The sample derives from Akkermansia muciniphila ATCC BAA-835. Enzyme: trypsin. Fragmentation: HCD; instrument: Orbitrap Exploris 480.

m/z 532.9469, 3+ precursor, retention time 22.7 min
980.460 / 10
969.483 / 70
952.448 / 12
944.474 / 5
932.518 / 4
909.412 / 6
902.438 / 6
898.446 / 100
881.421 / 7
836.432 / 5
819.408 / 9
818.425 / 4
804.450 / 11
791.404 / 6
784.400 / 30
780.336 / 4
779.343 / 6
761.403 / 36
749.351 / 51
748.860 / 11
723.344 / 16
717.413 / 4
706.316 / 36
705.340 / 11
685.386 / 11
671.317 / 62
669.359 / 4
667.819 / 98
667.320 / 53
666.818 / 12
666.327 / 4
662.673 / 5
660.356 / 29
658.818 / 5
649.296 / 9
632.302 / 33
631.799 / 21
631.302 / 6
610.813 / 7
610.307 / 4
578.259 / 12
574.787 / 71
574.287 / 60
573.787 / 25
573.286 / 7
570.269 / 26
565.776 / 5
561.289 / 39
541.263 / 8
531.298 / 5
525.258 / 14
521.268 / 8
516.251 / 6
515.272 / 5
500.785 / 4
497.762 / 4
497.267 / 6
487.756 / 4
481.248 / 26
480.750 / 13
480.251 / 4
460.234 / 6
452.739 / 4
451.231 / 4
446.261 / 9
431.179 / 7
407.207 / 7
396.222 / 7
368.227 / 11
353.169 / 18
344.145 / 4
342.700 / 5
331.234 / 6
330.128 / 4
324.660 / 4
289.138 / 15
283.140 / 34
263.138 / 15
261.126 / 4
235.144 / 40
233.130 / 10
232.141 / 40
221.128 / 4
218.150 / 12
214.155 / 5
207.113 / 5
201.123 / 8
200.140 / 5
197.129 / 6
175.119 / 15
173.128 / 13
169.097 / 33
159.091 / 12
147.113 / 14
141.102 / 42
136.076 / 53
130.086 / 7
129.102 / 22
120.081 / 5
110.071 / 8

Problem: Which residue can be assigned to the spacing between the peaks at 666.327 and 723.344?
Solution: Peak-to-peak difference 57.017; matches glycine (G), residue mass 57.021.

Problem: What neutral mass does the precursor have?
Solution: Result 1595.819 Da; calc: (m/z − 1.00728) × 3.

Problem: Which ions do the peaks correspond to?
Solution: 147.113 [y1 +K], 218.150 [y2 +A], 331.234 [y3 +I], 446.261 [y4 +D], 561.289 [y5 +D], 660.356 [y6 +V], 761.403 [y7 +T], 480.251 [b4], 666.327 [b6 +DA], 723.344 [b7 +G], 836.432 [b8 +L], 129.102 [y1-18], 130.086 [y1-17], 200.140 [y2-18], 201.123 [y2-17], 578.259 [b5-17], 289.138 [b5-18^2], 649.296 [b6-17], 324.660 [b6-18^2], 705.340 [b7-18], 706.316 [b7-17], 353.169 [b7-18^2], 818.425 [b8-18], 819.408 [b8-17], 460.234 [b9-18^2], 214.155 [a2], 110.071 [Imm-H]

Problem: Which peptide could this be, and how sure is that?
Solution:
1) QLTHDAGLTVDDIAK 99%

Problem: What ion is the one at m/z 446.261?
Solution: m/z 446.261: y4, the last 4 residues (DIAK), charge 1+.

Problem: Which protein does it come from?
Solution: Glycine dehydrogenase (decarboxylating) (gcvP, B2UNH4), residues 804 to 818.

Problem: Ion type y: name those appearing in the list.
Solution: y1, y2, y3, y4, y5, y6 and y7.